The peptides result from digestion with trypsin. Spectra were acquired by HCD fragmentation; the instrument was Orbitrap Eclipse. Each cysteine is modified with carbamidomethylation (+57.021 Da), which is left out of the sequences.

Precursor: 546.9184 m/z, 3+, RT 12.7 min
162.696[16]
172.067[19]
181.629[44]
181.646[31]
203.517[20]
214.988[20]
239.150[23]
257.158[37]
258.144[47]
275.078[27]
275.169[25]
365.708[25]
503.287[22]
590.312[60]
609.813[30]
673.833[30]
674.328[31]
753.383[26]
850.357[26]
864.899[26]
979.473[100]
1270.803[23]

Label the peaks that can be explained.
y2 at 275.169 | y4 at 503.287 | y5 at 590.312 | y6 at 753.383 | y8 at 979.473 | b2 at 275.078 | y2-18 at 257.158 | y2-17 at 258.144 | y10-17(2+) at 609.813 | y11-18(2+) at 673.833 | y11-17(2+) at 674.328

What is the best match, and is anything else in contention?
NCEQKPEYSIDQK
Confidence: confident, 99%

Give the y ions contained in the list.
y2, y4, y5, y6 and y8.